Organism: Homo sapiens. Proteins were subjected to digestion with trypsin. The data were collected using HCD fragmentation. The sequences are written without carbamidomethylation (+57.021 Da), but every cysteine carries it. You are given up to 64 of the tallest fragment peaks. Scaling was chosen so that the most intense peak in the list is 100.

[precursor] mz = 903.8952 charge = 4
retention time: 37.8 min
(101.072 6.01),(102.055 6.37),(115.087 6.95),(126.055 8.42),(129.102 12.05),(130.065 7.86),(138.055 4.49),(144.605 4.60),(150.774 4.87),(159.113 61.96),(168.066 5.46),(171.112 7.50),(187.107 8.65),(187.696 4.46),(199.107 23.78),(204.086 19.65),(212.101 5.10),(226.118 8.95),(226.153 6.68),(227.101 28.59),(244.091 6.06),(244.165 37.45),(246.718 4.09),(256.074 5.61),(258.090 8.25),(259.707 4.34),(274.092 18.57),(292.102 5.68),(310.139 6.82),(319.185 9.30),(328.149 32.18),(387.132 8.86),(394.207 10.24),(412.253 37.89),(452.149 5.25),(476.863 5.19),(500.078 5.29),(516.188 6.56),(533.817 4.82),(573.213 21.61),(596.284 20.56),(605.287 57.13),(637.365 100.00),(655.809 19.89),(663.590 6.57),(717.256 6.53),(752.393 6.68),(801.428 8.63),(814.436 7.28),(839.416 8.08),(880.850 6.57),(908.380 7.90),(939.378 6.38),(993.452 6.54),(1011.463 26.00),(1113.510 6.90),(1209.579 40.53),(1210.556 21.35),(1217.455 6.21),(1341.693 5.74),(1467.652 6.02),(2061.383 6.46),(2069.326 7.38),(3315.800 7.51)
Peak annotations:
y2 +PK 244.165
y4 +PA 412.253
y6 +PQ 637.365
y6++ 319.185
y7 +D 752.393
y8 +S 839.416
y10 +GD 1011.463
y12 +PT 1209.579
y12++ 605.287
y13++ +T 655.809
b2 +SV 187.107
b11 1217.455
y1-H2O 129.102
y2-H2O 226.153
y10-H2O 993.452
y12-H2O++ 596.284
a2 159.113
internal TP-CO 171.112
internal TP 199.107
internal PQ 226.118
internal PE 227.101
internal NE 244.091
internal PC 258.090
internal PET-H2O 310.139
internal PET 328.149
internal PCE 387.132
internal PQPA 394.207
internal PTGDSD 573.213
E immonium 102.055
Call: SVPCESNEANEANEANKTMPETPTGDSDPQPAPK (probable)
Elemental formula: C146H230N42O61S2; Calculated mass: 3611.5628 Da; Error: -3.1 ppm; Source protein: Sperm protein associated with the nucleus on the X chromosome B1 (SPANXB1, Q9NS25); Stretches of unproven order: S1-V2, P3-E11, A12-E21, P23-T24, G25-D26, P29-Q30, P31-A32, P33-K34